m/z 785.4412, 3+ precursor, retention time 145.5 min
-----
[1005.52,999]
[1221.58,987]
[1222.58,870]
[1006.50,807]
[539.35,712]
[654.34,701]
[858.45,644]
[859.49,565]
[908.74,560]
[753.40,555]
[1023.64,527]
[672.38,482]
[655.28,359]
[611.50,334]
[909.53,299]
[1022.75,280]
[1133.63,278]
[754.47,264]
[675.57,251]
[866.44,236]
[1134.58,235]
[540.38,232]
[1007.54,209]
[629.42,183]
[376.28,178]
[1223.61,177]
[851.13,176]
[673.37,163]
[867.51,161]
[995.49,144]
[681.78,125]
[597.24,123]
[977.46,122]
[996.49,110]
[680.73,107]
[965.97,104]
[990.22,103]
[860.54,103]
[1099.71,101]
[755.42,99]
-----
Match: EISLWFK(+229.16)PEELVDYK(+229.16) (prob. 99%)
PTMs: a TMT 6/10/11-plex tag on K7 and a TMT 6/10/11-plex tag on K15; Intensity explained: 56%; Bonds covered: 8 of 14; From protein: Nucleoside diphosphate kinase B (NME2, P22392); Position in protein: 129-143; Organism: Homo sapiens; Stretches of unproven order: E1-W5, F6-K7, P8-E9
Peaks accounted for: 376.28 y1, 539.35 y2, 540.38 y2 isotope, 611.50 y8++, 629.42 b5, 654.34 y3, 655.28 y3 isotope, 680.73 b9++, 753.40 y4, 754.47 y4 isotope, 851.13 b12++, 866.44 y5, 867.51 y5 isotope, 908.74 b13++, 977.46 y6-H2O, 990.22 b14++, 995.49 y6, 996.49 y6 isotope, 1133.63 b7, 1134.58 b7 isotope, 1221.58 y8, 1222.58 y8 isotope

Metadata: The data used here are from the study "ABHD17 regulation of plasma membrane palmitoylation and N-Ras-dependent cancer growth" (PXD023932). Sampled organism(s): Homo sapiens. Experimental condition: strain: OCI-AML3; material: cells. The proteins had been digested by trypsin. Fragmentation | CID. The fragment scans are low resolution (about ±0.5 m/z).